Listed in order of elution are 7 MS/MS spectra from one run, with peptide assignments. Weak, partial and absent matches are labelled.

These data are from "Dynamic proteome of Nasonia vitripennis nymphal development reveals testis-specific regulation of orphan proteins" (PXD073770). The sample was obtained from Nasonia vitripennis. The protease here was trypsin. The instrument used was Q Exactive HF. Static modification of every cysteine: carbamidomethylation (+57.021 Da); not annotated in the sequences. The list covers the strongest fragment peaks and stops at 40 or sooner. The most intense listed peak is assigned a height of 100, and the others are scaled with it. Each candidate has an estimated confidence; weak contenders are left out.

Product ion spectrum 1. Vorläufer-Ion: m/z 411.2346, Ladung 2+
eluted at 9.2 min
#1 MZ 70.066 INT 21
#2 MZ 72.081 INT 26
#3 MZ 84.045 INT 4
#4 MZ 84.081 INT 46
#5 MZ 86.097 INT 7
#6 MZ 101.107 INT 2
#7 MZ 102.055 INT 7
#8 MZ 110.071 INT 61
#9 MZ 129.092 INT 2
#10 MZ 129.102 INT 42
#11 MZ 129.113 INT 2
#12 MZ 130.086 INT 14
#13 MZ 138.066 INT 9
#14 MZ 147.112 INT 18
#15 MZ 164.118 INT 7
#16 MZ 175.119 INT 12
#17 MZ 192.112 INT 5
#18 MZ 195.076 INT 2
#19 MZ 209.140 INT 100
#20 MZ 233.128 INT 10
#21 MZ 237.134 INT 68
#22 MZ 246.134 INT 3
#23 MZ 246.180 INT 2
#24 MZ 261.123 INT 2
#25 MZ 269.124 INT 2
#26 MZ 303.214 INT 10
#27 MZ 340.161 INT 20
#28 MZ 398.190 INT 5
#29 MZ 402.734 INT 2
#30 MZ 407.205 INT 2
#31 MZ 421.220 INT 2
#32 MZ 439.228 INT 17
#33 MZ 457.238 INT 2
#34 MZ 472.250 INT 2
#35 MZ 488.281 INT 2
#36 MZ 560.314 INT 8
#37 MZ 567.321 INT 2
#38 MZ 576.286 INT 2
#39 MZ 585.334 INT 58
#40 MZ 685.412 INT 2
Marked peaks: 70.066 -> immonium P, 72.081 -> immonium V, 84.081 -> immonium K-NH3, 101.107 -> immonium K, 110.071 -> immonium H, 129.102 -> y1-H2O, 130.086 -> y1-NH3, 147.112 -> y1, 209.140 -> a2, 237.134 -> b2, 246.180 -> y2, 269.124 -> internal PGGG, 340.161 -> internal PGGGA, 439.228 -> internal PGGGAV, 488.281 -> y6, 576.286 -> b7, 585.334 -> y7
Proposed peptides:
#1 HVPGGGAVK (almost certain)
Mass error: -1.1 ppm; Share of listed intensity explained: 82%

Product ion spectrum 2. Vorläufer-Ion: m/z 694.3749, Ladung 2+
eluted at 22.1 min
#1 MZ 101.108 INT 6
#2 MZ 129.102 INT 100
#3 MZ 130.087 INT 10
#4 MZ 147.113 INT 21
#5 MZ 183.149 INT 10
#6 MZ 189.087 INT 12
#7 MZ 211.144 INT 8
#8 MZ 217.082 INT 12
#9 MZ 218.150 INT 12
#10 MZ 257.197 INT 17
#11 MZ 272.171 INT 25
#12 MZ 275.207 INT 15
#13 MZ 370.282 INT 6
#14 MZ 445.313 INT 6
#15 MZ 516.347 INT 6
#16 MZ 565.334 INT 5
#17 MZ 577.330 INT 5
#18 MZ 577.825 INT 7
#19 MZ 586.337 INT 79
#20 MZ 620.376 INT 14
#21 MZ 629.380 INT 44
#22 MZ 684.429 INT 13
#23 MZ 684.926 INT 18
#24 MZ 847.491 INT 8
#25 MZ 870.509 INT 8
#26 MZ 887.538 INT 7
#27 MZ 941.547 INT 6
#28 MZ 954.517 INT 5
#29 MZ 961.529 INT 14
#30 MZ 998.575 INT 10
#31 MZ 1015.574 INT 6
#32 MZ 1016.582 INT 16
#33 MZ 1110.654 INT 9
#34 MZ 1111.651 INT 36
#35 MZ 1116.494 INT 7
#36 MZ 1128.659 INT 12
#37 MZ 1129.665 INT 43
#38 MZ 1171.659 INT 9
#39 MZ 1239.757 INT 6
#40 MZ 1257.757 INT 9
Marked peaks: 101.108 -> immonium K, 129.102 -> y1-H2O, 130.087 -> y1-NH3, 147.113 -> y1, 189.087 -> a2, 217.082 -> b2, 218.150 -> y2, 577.330 -> y11-H2O^2, 577.825 -> y11-NH3^2, 586.337 -> y11^2, 847.491 -> y8, 961.529 -> y9, 1171.659 -> y11
Proposed peptides:
#1 SEPLNTDKSVVAK (highly likely)
Mass error: -0.2 ppm; Share of listed intensity explained: 44%

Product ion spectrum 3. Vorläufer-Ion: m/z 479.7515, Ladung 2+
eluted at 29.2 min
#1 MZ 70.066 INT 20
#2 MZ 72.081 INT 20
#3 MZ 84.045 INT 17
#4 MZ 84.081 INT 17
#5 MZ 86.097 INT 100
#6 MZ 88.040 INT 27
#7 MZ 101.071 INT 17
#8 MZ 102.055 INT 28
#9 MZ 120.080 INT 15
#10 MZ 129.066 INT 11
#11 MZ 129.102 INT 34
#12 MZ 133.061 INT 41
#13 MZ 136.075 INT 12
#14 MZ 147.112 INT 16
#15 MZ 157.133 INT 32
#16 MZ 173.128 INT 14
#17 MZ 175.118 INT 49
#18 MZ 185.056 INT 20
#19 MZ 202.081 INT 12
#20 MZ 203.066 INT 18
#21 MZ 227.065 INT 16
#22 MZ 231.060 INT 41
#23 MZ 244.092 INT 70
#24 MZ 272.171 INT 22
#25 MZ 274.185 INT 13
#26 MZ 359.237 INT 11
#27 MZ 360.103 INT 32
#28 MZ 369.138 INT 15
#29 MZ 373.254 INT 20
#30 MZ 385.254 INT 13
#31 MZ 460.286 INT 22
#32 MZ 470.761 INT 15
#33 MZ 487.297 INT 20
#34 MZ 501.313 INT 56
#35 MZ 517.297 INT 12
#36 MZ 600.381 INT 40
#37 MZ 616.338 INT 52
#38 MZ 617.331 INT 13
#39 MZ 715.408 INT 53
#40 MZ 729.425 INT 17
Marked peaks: 72.081 -> immonium V, 84.045 -> immonium E-H2O, 86.097 -> immonium L/I, 88.040 -> a1, 101.071 -> immonium Q, 102.055 -> immonium E, 175.118 -> y1, 227.065 -> b2-NH3, 244.092 -> b2, 359.237 -> y3, 487.297 -> y4, 616.338 -> y5, 715.408 -> y6
Proposed peptides:
#1 DQVEQALR (almost certain)
Mass error: +0.5 ppm; Share of listed intensity explained: 45%
Likely interfering peptide: DDEVQVVR, charge 2, m/z 480.24; its peaks: 231.060 -> b2, 274.185 -> y2, 360.103 -> b3, 373.254 -> y3, 501.313 -> y4, 600.381 -> y5, 729.425 -> y6

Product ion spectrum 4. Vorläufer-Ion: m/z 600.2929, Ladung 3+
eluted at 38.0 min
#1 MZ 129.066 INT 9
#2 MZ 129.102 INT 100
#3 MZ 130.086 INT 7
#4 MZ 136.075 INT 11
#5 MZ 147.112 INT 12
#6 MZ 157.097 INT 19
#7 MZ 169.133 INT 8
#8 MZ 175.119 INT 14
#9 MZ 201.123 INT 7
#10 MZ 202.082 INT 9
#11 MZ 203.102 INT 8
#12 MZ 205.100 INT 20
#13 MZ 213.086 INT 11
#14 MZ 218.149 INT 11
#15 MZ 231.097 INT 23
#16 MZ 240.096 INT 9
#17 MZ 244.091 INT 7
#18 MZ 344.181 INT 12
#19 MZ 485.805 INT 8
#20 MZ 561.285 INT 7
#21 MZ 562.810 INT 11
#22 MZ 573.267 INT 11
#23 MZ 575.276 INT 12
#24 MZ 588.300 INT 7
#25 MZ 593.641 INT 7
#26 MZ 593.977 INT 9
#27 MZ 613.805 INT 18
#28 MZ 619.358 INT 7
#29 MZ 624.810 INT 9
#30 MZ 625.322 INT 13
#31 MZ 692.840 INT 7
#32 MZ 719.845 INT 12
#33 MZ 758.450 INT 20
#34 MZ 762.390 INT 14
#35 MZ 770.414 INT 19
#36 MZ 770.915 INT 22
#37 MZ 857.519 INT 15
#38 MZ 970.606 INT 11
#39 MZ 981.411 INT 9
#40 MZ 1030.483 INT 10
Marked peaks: 136.075 -> immonium Y, 205.100 -> a2, 573.267 -> b5, 613.805 -> y11^2, 719.845 -> y13^2, 1030.483 -> y9
Proposed peptides:
#1 TMKPDPVGAKDYFKDS (about even)
Likely interfering peptide: TELVEVNLRK, charge 2, m/z 600.85; its peaks: 147.112 -> y1, 231.097 -> b2, 344.181 -> b3, 758.450 -> y6, 857.519 -> y7, 970.606 -> y8

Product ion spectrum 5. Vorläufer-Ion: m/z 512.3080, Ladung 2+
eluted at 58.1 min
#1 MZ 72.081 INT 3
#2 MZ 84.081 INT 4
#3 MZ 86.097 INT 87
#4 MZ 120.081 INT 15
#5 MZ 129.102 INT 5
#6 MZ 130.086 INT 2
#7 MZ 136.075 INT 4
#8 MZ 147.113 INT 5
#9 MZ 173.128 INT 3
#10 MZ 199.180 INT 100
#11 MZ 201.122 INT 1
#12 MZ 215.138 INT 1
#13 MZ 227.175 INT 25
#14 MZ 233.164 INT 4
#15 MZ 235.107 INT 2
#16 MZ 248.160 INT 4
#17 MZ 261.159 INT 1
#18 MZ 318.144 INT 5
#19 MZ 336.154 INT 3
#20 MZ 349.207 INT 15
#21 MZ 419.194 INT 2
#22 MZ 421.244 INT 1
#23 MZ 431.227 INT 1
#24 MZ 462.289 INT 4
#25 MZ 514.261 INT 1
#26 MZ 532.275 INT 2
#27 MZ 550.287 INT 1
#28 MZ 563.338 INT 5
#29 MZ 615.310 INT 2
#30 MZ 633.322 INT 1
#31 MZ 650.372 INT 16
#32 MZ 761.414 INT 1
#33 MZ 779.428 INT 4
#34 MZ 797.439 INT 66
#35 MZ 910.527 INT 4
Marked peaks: 84.081 -> immonium K-NH3, 86.097 -> immonium L/I, 120.081 -> immonium F, 129.102 -> y1-H2O, 130.086 -> y1-NH3, 147.113 -> y1, 199.180 -> a2, 215.138 -> internal TI, 227.175 -> b2, 233.164 -> internal IF-CO, 235.107 -> internal FS, 248.160 -> y2, 261.159 -> internal IF, 318.144 -> internal FST-H2O, 336.154 -> internal FST, 349.207 -> y3, 462.289 -> y4, 563.338 -> y5, 650.372 -> y6, 779.428 -> y7-H2O, 797.439 -> y7, 910.527 -> y8
Proposed peptides:
#1 LIFSTITTK (almost certain)
Mass error: +0.2 ppm; Share of listed intensity explained: 94%

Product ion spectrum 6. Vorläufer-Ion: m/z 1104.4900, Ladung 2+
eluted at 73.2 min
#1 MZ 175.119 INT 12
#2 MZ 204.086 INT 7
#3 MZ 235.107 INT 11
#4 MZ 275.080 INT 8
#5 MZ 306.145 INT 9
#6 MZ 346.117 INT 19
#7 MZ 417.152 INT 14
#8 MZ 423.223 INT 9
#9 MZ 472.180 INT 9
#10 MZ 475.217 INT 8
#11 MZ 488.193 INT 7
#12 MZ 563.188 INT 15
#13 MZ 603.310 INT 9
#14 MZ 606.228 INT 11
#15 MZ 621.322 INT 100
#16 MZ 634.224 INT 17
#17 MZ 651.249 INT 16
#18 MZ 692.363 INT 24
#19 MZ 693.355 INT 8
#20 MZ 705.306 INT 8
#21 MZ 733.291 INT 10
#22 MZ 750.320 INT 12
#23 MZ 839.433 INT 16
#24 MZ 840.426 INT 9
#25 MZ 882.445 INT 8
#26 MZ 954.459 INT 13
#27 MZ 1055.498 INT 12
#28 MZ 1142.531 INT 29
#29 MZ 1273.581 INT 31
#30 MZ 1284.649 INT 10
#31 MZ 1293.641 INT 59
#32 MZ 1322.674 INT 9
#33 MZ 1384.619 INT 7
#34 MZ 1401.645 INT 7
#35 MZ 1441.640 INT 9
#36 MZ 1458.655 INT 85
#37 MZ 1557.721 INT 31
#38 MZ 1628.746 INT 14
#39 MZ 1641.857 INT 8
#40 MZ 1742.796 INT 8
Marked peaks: 235.107 -> b2, 275.080 -> internal CN, 306.145 -> b3, 346.117 -> internal ACN, 417.152 -> internal AACN, 423.223 -> y3, 475.217 -> internal PTFE, 563.188 -> b5-NH3, 603.310 -> y5-H2O, 621.322 -> y5, 634.224 -> b6-NH3, 651.249 -> b6, 692.363 -> y6, 733.291 -> b7-NH3, 750.320 -> b7, 839.433 -> y7, 954.459 -> y8, 1055.498 -> y9, 1142.531 -> y10, 1273.581 -> y11, 1384.619 -> y12-NH3, 1401.645 -> y12, 1441.640 -> y13-NH3, 1458.655 -> y13, 1557.721 -> y14, 1628.746 -> y15, 1742.796 -> y16
Proposed peptides:
#1 YAACNAVGQMSTDFAPTFEK (almost certain)
Mass error: -0.4 ppm; Share of listed intensity explained: 77%

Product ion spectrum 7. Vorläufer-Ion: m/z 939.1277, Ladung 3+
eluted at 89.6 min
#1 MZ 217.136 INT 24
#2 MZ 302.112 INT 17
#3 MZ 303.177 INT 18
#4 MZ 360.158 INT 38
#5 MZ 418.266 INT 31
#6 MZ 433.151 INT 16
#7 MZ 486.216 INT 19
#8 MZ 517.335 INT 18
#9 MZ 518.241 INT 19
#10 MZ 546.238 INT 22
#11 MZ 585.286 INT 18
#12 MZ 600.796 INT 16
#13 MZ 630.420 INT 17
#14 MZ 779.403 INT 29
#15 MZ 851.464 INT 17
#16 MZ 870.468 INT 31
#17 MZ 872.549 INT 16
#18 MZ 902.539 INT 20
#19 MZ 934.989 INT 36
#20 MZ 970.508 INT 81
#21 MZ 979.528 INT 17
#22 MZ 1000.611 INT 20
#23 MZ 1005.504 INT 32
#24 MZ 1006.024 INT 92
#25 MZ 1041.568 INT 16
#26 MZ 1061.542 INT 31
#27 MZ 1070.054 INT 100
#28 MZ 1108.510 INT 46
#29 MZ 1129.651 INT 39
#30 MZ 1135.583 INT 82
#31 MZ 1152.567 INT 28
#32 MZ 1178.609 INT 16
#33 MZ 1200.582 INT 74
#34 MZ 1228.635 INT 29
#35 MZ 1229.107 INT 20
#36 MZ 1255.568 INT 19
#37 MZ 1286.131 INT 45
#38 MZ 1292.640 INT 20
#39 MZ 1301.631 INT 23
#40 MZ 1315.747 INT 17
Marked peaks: 217.136 -> a2, 302.112 -> internal DW, 360.158 -> b3, 433.151 -> internal MDW, 518.241 -> a4, 546.238 -> b4, 870.468 -> y15^2, 934.989 -> y16^2, 970.508 -> y17^2, 1006.024 -> y18^2, 1041.568 -> y8, 1061.542 -> y19-NH3^2, 1070.054 -> y19^2, 1135.583 -> y20^2, 1286.131 -> y22^2
Proposed peptides:
#1 LMDWMQAAEAVLQSAEPREEEIIR (highly likely)
Mass error: -2.4 ppm; Share of listed intensity explained: 51%
Likely interfering peptide: LASIHADAPEFVDMSVEQEILVTGIK, charge 3, m/z 938.15; its peaks: 418.266 -> y4, 517.335 -> y5, 630.420 -> y6, 779.403 -> b8, 872.549 -> y8, 1005.504 -> b10, 1129.651 -> y10, 1152.567 -> b11, 1315.747 -> y12